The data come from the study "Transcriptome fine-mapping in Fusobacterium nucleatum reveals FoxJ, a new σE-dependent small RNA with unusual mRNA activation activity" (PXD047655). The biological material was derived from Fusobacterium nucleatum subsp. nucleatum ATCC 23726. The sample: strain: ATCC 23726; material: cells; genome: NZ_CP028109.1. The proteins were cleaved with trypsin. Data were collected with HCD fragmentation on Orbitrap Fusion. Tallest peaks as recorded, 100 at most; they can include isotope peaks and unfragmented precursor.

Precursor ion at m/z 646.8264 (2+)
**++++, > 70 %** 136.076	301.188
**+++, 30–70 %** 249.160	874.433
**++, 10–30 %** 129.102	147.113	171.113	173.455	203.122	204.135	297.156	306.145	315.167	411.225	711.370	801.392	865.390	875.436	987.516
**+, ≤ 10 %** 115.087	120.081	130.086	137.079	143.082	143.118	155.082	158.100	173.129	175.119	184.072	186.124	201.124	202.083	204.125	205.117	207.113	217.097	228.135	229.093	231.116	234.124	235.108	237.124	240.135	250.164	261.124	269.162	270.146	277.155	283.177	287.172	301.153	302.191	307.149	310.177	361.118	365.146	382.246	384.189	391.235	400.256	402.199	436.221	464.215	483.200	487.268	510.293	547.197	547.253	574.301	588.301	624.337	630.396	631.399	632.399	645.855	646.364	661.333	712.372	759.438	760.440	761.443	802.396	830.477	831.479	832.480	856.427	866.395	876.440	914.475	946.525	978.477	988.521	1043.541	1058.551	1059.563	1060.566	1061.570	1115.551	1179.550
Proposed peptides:
  AAYIYSNVTYK (confidence 90%)
Mods: none
Error: -5.1 ppm
Share of listed intensity explained: 36%
Bonds covered: 9 of 10
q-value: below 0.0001
Organism: Fusobacterium nucleatum
Observed mass: 1291.638 Da
Order not shown by the fragments: none
Peaks accounted for:
147.113 → y1
310.177 → y2
411.225 → y3
510.293 → y4
624.337 → y5
711.370 → y6
874.433 → y7
987.516 → y8
143.082 → b2
306.145 → b3
129.102 → y1-18
130.086 → y1-17
856.427 → y7-18
115.087 → a2
301.153 → int(SNV)
365.146 → int(YSN)
402.199 → int(SNVT)
464.215 → int(YSNV)
136.076 → immonium Y
137.079 → immonium Y 13C
307.149 → b3 13C
712.372 → y6 13C
875.436 → y7 13C
876.440 → y7 13C2
988.521 → y8 13C
Likely co-fragmented peptide: LGGSIGM(+15.99)SSWPGK [z=2] - b2 171.113, y2 204.135, b3 228.135, y3 301.188, b4 315.167, y4 487.268, y5 574.301, y6 661.333, y8 865.390, y9 978.477, y12 1179.550